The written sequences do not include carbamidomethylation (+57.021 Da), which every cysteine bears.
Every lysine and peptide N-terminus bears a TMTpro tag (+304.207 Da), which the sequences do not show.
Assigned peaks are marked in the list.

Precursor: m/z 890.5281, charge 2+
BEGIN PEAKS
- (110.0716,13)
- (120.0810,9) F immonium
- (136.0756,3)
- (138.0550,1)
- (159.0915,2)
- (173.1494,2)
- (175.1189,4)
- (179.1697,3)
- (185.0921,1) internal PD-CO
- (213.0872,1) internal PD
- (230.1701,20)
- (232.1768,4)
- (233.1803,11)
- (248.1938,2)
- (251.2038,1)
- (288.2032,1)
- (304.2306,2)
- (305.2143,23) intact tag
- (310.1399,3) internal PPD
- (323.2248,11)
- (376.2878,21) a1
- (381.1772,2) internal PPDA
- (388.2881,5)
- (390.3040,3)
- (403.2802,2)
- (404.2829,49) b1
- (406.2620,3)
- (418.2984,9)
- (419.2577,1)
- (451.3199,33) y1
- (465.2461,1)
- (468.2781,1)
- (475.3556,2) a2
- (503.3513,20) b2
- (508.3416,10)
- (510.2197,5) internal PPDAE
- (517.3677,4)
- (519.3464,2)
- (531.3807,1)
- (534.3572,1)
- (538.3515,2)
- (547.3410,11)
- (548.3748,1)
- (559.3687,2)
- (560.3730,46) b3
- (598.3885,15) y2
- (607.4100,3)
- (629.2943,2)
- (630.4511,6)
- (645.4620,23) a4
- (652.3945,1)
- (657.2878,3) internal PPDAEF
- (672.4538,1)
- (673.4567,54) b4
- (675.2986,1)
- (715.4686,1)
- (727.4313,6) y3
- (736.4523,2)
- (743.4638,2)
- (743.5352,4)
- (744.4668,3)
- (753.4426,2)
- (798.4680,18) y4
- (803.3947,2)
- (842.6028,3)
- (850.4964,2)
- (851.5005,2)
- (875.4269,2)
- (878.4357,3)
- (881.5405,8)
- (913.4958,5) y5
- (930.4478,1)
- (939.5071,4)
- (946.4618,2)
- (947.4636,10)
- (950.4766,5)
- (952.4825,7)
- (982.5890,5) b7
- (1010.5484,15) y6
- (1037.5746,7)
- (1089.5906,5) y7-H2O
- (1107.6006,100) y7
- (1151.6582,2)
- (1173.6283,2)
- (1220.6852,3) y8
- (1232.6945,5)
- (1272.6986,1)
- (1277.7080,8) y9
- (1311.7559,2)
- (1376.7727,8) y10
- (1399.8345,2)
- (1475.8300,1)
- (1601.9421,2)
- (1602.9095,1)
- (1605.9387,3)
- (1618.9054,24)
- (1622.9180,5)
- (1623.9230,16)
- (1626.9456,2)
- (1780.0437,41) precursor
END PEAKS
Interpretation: VVGLPPDAEFK
How sure: 99%
Molecular formula: C71[13C]14H136N14[15N]4O22 | Calculated mass: 1779.0428 Da | Cleavages seen: 10 of 10 | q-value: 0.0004 | Precursor neutral mass: 1779.042 Da | Order not shown by the fragments: none

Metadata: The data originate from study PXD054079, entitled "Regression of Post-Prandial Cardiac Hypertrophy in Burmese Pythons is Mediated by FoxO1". The sample is from Python bivittatus. Protease used: trypsin. For these measurements the instrument was Q Exactive HF-X. Fragments with a clear isotope pattern were recalculated as singly charged ions.